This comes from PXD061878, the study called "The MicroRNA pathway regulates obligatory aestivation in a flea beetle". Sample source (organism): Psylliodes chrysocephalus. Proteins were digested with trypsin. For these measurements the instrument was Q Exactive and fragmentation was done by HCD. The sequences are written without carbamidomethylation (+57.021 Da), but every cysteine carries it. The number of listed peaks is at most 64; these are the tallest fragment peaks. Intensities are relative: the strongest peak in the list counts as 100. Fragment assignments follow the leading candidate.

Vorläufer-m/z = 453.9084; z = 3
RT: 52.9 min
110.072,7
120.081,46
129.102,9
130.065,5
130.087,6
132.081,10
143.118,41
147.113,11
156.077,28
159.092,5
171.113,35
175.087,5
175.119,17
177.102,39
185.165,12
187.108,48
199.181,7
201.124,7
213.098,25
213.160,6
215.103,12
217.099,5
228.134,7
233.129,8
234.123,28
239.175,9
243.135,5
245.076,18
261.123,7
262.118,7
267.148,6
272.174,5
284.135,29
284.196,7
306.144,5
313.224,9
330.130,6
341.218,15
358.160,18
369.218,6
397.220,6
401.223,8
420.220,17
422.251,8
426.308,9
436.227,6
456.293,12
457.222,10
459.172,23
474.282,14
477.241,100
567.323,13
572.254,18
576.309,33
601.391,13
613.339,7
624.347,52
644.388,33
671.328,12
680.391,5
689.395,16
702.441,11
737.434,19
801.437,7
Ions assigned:
- 477.241: y5
- 187.108: a2
- 576.309: y6
- 459.172: b4
- 358.160: int(DEI)
- 572.254: b5
- 420.220: y4
- 175.119: y1
- 689.395: y7
- 671.328: b6
- 215.103: b2
- 330.130: b3
Proposed sequence: DVDEIVLVGGSTR - 99%
Mods: none; Calculated mass: 1358.7042 Da; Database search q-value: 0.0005; Organism: Psylliodes chrysocephalus; Precursor neutral mass: 1358.703 Da; Residues whose order the peaks leave open: D1-V2, G10-T12